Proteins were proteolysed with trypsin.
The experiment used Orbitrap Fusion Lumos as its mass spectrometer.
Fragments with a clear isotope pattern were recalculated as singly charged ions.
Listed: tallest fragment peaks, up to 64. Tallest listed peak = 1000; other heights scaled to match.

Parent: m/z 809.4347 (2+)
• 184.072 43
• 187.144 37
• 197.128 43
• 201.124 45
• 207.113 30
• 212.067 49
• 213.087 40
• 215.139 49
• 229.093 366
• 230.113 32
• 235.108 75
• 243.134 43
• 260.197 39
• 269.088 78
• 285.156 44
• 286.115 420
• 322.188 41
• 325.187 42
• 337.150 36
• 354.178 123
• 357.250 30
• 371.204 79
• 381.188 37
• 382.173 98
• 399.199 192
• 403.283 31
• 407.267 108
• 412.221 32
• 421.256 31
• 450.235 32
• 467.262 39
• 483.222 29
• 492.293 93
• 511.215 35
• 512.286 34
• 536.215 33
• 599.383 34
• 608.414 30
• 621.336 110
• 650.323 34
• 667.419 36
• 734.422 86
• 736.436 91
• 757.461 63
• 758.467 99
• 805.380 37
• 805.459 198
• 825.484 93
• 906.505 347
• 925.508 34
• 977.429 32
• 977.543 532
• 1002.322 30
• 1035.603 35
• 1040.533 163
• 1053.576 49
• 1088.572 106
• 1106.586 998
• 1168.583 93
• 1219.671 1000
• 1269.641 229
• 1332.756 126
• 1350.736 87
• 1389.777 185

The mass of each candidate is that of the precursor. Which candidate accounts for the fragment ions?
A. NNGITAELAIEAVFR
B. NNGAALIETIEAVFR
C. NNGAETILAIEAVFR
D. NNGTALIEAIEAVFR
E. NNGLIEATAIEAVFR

E fits best.

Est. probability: 0.99
Peak assignments: y11 at 1219.671, y10 at 1106.586, y9 at 977.543, b3 at 286.115, b2 at 229.093, y8 at 906.505, y7 at 805.459, b4 at 399.199, y13 at 1389.777, y12 at 1332.756, y5 at 621.336, y10-H2O at 1088.572, b4-NH3 at 382.173, y4 at 492.293, y6 at 734.422, a4 at 371.204, b3-NH3 at 269.088, internal IE-CO at 215.139, b2-NH3 at 212.067, internal NGL at 285.156, internal IE at 243.134, y2 at 322.188, b4-H2O at 381.188, b5 at 512.286, y3 at 421.256